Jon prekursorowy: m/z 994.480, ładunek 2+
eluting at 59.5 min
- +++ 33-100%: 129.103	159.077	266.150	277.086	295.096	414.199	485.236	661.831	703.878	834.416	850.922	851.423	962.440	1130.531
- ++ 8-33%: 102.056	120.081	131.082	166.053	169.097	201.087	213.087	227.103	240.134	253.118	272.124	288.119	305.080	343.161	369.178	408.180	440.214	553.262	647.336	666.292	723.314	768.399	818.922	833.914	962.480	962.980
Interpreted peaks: 166.053 is y1 +M[Oxidation], 295.096 is y2 +E, 408.180 is y3 +I, 850.922 is y14(2+), 159.077 is b2 +SA, 288.119 is b3 +E, 553.262 is b6 +PPA, 277.086 is y2-18, 723.314 is y5-18, 818.922 is y14-64(2+), 131.082 is a2, 962.480 is precursor-64(2+), 266.150 is internal-PPA, 102.056 is E immonium, 120.081 is F immonium, 851.423 is y14(2+) isotope, 962.980 is precursor-64(2+) isotope
Top candidate: SAEPPAPKEPKDWFIEM[Oxidation], probability 90%
Cleavages seen: 6 of 16; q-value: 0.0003; Source protein: Microtubule-associated protein 2 (Map2, P20357); Residues whose order the peaks leave open: S1-A2, P4-A6, P7-F14

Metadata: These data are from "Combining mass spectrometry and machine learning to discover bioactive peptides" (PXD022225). Organism: Mus musculus. Conditions of this sample: material: brain; strain: C57BL/KS; genotype: Lepr db/+; health: lean control; time: age 15 weeks. Which protease was used? None; the peptides were measured undigested. Fragmentation = HCD.